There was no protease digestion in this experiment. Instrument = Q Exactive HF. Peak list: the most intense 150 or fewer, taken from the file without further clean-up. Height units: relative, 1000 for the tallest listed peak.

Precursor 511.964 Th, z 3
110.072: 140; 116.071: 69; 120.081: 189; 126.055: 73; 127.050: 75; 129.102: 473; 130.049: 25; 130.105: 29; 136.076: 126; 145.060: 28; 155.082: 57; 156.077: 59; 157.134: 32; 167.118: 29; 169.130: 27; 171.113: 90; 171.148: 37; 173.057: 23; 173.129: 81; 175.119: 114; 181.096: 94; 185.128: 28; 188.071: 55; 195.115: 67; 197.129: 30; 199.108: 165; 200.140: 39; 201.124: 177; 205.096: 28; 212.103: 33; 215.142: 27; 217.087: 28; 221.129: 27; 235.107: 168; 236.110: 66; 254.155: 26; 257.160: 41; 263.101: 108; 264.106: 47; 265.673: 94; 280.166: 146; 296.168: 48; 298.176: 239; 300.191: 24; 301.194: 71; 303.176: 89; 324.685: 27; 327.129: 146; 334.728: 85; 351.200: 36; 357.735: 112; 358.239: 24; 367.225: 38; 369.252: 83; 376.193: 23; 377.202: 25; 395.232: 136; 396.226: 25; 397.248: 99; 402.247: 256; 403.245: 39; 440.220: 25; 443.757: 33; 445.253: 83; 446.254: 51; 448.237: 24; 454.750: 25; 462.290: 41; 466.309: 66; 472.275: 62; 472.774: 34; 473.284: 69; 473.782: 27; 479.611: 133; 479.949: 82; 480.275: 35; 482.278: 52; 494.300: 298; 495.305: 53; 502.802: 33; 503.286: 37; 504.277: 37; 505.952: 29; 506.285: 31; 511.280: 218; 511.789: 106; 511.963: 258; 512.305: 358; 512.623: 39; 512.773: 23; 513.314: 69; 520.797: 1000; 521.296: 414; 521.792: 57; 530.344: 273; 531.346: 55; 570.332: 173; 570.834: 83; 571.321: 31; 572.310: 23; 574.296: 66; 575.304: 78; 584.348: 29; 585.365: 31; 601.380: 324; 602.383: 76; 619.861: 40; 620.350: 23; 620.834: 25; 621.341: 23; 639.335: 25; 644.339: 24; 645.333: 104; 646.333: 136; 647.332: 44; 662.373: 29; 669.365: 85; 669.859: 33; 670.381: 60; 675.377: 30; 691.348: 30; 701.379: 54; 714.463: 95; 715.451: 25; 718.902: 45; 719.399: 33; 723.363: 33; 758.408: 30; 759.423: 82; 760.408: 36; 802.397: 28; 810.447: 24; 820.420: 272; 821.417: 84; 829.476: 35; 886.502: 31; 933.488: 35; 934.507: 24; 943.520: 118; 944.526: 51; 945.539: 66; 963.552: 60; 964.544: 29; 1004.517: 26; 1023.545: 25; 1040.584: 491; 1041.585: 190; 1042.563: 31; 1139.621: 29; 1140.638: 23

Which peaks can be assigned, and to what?
m/z 520.797: y10++
m/z 1040.584: y10
m/z 521.296: y10++ 13C
m/z 601.380: y5
m/z 494.300: b5
m/z 530.344: y4
m/z 820.420: b9
m/z 511.963: parent+++
m/z 402.247: y3
m/z 298.176: PTV internal
m/z 1041.585: y10 13C
m/z 201.124: TV internal
m/z 570.332: y11++
m/z 199.108: PT internal
m/z 327.129: PGGD internal
m/z 280.166: PTV-H2O internal
m/z 395.232: b4
m/z 479.611: y14+++
m/z 943.520: y9
m/z 175.119: y1
m/z 357.735: y6++
m/z 714.463: y6
m/z 181.096: PT-H2O internal
m/z 265.673: y4++
m/z 171.113: PT-CO internal
m/z 303.176: y2
m/z 821.417: b9 13C
m/z 570.834: y11++ 13C
m/z 479.949: y14+++ 13C
m/z 173.129: TV-CO internal
m/z 602.383: y5 13C
m/z 301.194: y5++
m/z 195.115: b2
m/z 472.275: y9++
m/z 670.381: y13++
m/z 155.082: PG internal
m/z 531.346: y4 13C
m/z 495.305: b5 13C
m/z 944.526: y9 13C
m/z 718.902: y14++
m/z 257.160: y4-NH3++
m/z 619.861: y12++
m/z 200.140: AK internal
m/z 829.476: y7
m/z 933.488: b10
m/z 472.774: y9++ 13C
m/z 212.103: PGG internal
m/z 719.399: y14++ 13C
m/z 443.757: y8++
m/z 157.134: LA-CO internal
m/z 886.502: y8
m/z 506.285: parent-NH3+++
m/z 197.129: VP internal
m/z 584.348: y5-NH3
m/z 167.118: a2
m/z 505.952: parent-H2O+++
m/z 145.060: GD-CO internal
m/z 802.397: b9-H2O
m/z 185.128: LA internal
m/z 1023.545: y10-NH3
m/z 300.191: TVV internal
m/z 358.239: y6++ 13C
m/z 173.057: GD internal

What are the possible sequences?
  PPTVVPGGDLAKVQR	almost certain, 99%